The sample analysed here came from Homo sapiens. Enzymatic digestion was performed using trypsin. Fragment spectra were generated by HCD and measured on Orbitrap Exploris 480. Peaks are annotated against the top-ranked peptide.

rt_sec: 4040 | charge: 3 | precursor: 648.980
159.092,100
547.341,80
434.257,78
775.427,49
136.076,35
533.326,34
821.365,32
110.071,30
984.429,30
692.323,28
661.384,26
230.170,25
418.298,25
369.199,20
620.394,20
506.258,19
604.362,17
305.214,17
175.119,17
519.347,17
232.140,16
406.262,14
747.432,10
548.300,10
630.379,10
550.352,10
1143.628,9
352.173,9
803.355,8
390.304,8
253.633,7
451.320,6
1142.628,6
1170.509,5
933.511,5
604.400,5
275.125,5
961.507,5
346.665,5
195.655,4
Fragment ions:
175.119 y1 +R
232.140 y2 +G
369.199 y3 +H
506.258 y4 +H
253.633 y4²⁺
692.323 y6 +GE
346.665 y6²⁺
821.365 y7 +E
984.429 y8 +Y
1170.509 y9 +W
418.298 b1 +[TMTpro]-I
533.326 b2 +D
661.384 b3 +Q
775.427 b4 +N
961.507 b5 +W
352.173 y3-NH3
803.355 y7-H2O
390.304 a1
747.432 a4
933.511 a5
275.125 int HH
110.071 H immonium
136.076 Y immonium
159.092 W immonium
305.214 intact tag
Assignment: [TMTpro]-IDQNWYEGEHHGR
Chance of being right: 99%
Modifications: a TMTpro tag on the N-terminus
Calculated mass: 1943.9199 Da
Intensity explained: 64%
Observed mass: 1943.918 Da